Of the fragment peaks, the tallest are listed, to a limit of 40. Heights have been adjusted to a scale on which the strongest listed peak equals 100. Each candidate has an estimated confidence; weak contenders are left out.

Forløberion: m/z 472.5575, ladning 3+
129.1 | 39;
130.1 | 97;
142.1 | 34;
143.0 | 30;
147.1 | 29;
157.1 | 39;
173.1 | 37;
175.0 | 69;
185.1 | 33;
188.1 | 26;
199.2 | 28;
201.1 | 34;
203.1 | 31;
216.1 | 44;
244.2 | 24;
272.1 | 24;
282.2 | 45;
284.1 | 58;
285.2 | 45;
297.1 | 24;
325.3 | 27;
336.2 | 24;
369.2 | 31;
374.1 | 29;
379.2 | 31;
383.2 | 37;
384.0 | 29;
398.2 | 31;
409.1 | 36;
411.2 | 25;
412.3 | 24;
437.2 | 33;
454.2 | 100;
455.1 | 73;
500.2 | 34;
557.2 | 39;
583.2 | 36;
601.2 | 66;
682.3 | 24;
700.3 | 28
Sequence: no reliable match
Neutral mass: 1414.651 Da

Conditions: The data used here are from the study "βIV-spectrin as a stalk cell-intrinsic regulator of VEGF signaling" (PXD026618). Material from Mus musculus was analysed. Sample conditions: material: endothelial cells; extract: phosphopeptide enrichment, Fe-NTA. Instrument of acquisition: Orbitrap Fusion Lumos. Fragments were measured at unit resolution, so match them within 0.5 m/z.